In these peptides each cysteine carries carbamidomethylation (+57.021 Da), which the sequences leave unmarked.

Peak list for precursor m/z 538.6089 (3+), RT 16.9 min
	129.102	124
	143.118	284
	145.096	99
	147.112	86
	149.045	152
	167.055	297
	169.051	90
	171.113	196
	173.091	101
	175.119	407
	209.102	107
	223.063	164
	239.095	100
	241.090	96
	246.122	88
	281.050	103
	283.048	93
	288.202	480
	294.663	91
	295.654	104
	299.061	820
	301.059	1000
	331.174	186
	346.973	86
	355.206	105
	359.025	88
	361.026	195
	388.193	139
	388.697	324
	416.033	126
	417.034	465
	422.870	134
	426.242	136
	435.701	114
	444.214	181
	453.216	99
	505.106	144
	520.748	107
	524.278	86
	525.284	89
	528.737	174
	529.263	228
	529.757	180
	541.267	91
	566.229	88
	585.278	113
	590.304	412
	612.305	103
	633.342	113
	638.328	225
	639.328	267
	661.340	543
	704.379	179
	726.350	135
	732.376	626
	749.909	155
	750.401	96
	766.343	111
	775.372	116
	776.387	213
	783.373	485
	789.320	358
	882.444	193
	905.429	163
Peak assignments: y_1-18 129.102, y_1 147.112, b_5(2+) 295.654, b_6(2+) 331.174, y_3 355.206, y_4 426.242, y_5 541.267, b_5 590.304, y_6 612.305, a_6 633.342, b_6 661.340, a_7 704.379, y_7 726.350, b_7 732.376, y_8-17 766.343, y_8 783.373, y_9 882.444
Best match: RATFNAAVGNADAHAK [99%]
Modifications: none
Chemical formula: C68H108N24O22
Mass error: -1.3 ppm
Bonds covered: 10 of 15
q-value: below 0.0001
Observed mass: 1612.805 Da
Residues the ladder does not order: R1-N5, H14-A15

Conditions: The origin of the sample is Frankia alni ACN14a. Sample conditions: strain: ACN14a. Protease used: trypsin. Measurements were performed with Q Exactive as the instrument.